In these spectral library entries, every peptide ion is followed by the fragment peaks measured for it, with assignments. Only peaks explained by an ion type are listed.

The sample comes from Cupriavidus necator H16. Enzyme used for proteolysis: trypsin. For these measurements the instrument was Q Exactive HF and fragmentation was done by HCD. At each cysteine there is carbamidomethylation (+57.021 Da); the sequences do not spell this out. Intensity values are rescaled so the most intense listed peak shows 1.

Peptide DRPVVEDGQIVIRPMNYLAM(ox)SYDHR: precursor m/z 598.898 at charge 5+
255.109:0.16(b2-NH3+) 272.135:0.15(b2+) 301.114:0.20(internal-DGQ) 312.178:0.70(y2+) 440.262:0.18(a4+)
448.189:0.17(y7++) 468.256:1.00(b4+) 539.330:0.18(a5+) 567.325:0.98(b5+) 594.952:0.21(y14+++)
627.974:0.37(y15+++) 665.670:0.22(y16+++) 677.299:0.46(y5+) 696.367:0.47(b6+) 760.332:0.15(y6-CH4SO+)
811.393:0.27(b7+) 824.336:0.32(y6+) 831.374:0.30(y7-CH4SO+) 868.414:0.21(b8+) 891.926:0.14(y14++)
892.423:0.17(y14++ 13C) 895.372:0.61(y7+) 941.457:0.24(y15++) 996.475:0.54(b9+)
How sure: near certain, 99%

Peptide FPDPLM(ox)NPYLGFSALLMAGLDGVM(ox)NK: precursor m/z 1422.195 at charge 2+
261.156:0.19(y2+) 360.155:0.27(b3+) 408.191:0.48(y3+) 500.282:0.28(y5-CH4SO+) 542.297:0.19(a5+)
564.281:1.00(y5+) 570.297:0.23(b5+) 679.307:0.36(y6+) 717.327:0.25(b6+) 767.370:0.21(b7-CH4SO+)
785.415:0.21(y8-CH4SO+) 814.343:0.31(b7-NH3+) 831.368:0.43(b7+) 849.412:0.59(y8+) 856.452:0.20(y9-CH4SO+)
920.450:0.57(y9+) 987.493:0.18(y10-CH4SO+) 1051.491:0.45(y10+) 1164.576:0.29(y11+) 1204.569:0.29(b10+)
1210.622:0.21(y23-CH4SO++) 1242.619:0.24(y23++) 1277.660:0.19(y12+) 1348.691:0.17(y13+) 1390.196:0.88(parent-CH4SO++)
1435.726:0.31(y14+) 1575.819:0.29(y16-CH4SO+) 1639.817:0.62(y16+) 1752.902:0.19(y17+) 1949.022:0.33(y19-CH4SO+)
2013.020:0.58(y19+) 2127.062:0.20(y20+)
How sure: near certain, 99%